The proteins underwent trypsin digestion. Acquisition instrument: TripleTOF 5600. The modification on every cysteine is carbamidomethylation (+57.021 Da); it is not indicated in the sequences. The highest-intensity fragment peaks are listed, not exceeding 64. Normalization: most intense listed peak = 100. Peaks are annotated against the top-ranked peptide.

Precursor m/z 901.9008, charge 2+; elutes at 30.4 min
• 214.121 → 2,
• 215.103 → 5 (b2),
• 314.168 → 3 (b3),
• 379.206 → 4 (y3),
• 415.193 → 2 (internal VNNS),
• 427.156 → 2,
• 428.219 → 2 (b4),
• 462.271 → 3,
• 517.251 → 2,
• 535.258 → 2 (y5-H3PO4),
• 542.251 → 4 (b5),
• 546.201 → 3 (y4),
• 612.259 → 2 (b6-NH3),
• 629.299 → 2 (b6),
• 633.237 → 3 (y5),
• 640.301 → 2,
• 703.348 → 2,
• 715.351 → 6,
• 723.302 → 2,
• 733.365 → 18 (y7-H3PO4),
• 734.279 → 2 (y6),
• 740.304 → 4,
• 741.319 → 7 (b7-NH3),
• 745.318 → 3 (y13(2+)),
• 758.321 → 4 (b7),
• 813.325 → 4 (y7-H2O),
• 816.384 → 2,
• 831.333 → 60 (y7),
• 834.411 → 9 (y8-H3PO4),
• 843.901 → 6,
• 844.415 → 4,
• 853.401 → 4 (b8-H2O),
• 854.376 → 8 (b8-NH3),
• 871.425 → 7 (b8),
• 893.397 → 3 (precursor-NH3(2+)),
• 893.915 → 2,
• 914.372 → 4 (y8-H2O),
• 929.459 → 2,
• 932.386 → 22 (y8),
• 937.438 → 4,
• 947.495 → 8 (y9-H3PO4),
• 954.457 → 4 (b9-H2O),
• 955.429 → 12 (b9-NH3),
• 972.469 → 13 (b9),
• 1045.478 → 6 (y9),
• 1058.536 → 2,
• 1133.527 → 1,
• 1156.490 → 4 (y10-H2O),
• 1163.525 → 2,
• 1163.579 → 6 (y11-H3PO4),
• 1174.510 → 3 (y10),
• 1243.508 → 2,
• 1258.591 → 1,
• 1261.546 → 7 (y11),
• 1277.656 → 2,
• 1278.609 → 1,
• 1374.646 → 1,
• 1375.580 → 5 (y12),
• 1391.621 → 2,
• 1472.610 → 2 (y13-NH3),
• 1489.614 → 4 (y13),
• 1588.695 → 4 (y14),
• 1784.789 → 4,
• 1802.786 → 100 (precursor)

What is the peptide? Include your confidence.
DVVNNSELTPTSS(ph)FGR
Certainty: 0.90
Other candidates: DVVNNSELTPTS(ph)SFGR [0.05]
Same sequence; the site is what is uncertain.

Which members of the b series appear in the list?
b2, b3, b4, b5, b6, b7, b8 and b9.

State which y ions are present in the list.
y3, y4, y5, y6, y7, y8, y9, y10, y11, y12, y13 and y14.

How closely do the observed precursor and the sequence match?
A theoretical m/z of 901.9015 puts the error at -0.7 ppm.

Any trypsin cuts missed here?
It has none.